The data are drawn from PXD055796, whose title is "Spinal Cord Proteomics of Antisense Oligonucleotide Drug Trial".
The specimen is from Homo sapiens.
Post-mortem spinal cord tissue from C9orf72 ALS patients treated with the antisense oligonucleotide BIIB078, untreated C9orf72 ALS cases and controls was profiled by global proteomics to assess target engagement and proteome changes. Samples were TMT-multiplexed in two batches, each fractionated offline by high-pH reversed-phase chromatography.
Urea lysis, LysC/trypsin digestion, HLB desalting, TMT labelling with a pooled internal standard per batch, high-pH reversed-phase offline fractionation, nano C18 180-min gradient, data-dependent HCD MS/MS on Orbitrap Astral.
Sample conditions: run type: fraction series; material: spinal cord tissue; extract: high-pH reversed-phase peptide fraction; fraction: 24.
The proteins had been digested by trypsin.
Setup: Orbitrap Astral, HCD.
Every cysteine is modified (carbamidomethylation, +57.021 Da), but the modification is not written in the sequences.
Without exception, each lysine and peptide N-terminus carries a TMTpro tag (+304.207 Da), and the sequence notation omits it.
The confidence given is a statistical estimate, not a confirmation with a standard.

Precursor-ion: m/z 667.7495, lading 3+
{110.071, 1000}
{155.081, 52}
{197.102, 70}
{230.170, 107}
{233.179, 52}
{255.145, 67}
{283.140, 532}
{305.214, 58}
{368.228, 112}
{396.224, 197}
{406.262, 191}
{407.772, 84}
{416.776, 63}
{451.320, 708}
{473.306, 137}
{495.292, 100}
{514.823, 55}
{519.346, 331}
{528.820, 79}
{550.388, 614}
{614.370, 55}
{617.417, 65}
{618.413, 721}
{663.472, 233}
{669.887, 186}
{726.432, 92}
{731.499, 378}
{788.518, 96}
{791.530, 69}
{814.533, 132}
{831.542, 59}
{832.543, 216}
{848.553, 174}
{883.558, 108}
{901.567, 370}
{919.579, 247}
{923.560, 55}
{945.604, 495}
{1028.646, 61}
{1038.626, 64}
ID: TIVITSHPGQIVK
Certainty: 0.99
Calculated monoisotopic mass: 2000.2279 Da
Matched intensity: 87%
From protein: DnaJ homolog subfamily A member 1 (DNAJA1, P31689)
Protein's organism: Homo sapiens
Order not fixed by the main ion series: none
Annotated peaks:
| m/z | ion |
|---|---|
| 451.320 | y1+ |
| 550.388 | y2+ |
| 663.472 | y3+ |
| 791.530 | y4+ |
| 848.553 | y5+ |
| 945.604 | y6+ |
| 473.306 | y6++ |
| 406.262 | b1+ |
| 519.346 | b2+ |
| 618.413 | b3+ |
| 731.499 | b4+ |
| 832.543 | b5+ |
| 919.579 | b6+ |
| 528.820 | b7++ |
| 669.887 | b10++ |
| 726.432 | b11++ |
| 814.533 | b5-H2O+ |
| 901.567 | b6-H2O+ |
| 1038.626 | b7-H2O+ |
| 155.081 | int. PG |
| 283.140 | int. PGQ |
| 396.224 | int. PGQI |
| 495.292 | int. PGQIV |
| 110.071 | Imm-H |
| 305.214 | intact tag |